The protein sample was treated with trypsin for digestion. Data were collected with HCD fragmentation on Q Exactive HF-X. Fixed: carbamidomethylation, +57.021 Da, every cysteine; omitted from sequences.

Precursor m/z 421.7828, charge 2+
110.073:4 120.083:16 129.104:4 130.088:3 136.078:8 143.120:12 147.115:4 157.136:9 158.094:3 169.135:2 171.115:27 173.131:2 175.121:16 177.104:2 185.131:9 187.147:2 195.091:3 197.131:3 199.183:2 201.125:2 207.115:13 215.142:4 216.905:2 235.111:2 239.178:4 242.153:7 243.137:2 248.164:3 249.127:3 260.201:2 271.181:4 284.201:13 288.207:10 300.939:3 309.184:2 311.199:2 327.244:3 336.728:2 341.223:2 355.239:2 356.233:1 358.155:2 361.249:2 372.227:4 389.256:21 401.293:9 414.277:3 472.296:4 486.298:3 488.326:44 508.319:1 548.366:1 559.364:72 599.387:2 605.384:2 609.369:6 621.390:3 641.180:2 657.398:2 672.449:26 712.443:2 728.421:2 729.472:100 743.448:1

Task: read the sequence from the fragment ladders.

The precursor at m/z 421.7828 with charge 2+ has a neutral mass of 841.551 Da.

y-ion ladder, read starting at the C-terminus, from H2O plus a proton (19.018):
y1 175.121: +156.103 = R
y2 288.207: +113.086 = L/I
y3 389.256: +101.049 = T
y4 488.326: +99.070 = V
y5 559.364: +71.038 = A
y6 672.449: +113.085 = L/I
y7 729.472: +57.023 = G
Subtracting the last y ion from MH+: 113.09 = L/I

Reading from the N-terminal end, the b series starts at a proton (1.007):
b2 171.115: +170.108 = a gap that could be A + V, or G + L/I
b3 284.201: +113.086 = L/I
b4 355.239: +71.038 = A

Match: IGLAVTLR, calculated mass 841.539 Da. These steps cannot tell L from I.

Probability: 99%
Peaks accounted for: 143.120 a2, 157.136 internal LA-CO, 158.094 y1-NH3, 171.115 b2, 173.131 internal VT-CO, 175.121 y1, 185.131 internal LA, 187.147 internal TL-CO, 197.131 internal TL-H2O, 201.125 internal VT, 215.142 internal TL, 242.153 internal GLA, 271.181 y2-NH3, 284.201 b3, 288.207 y2, 327.244 a4, 336.728 y6++, 341.223 internal GLAV, 355.239 b4, 356.233 y7-H2O++, 372.227 y3-NH3, 389.256 y3, 488.326 y4, 559.364 y5, 672.449 y6, 712.443 y7-NH3, 729.472 y7
Likely also present: YGHLGEGFLLR, 3+, precursor 421.23. Ions: 358.155 b3, 401.293 y3, 548.366 y4, 605.384 y5